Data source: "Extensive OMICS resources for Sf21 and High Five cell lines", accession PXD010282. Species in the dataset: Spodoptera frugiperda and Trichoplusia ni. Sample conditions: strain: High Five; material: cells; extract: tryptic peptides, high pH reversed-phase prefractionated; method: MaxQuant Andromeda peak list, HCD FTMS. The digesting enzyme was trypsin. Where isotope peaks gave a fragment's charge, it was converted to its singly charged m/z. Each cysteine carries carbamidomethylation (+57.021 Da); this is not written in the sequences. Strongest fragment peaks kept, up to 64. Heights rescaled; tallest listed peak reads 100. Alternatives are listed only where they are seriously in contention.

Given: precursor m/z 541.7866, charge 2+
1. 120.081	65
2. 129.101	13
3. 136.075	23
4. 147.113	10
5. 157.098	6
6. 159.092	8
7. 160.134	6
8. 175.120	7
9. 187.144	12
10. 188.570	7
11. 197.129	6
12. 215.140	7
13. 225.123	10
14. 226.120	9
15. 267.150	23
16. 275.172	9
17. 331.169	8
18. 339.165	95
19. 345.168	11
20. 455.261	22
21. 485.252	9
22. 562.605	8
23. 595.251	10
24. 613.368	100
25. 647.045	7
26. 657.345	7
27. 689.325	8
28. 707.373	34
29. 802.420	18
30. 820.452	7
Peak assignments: y1 +K 147.113 | y2 +Q 275.172 | y5 +PQI 613.368 | b2 +(pyro)-QL 225.123 | b3 +N 339.165 | y1-H2O 129.101 | a2 197.129 | PQ internal 226.120
Interpretation: (pyro)-QLNMPQIQK, probability 98%
Monoisotopic mass: 1081.5590 Da | Matched intensity: 45% | Order not fixed by the main ion series: Q1-L2, P5-I7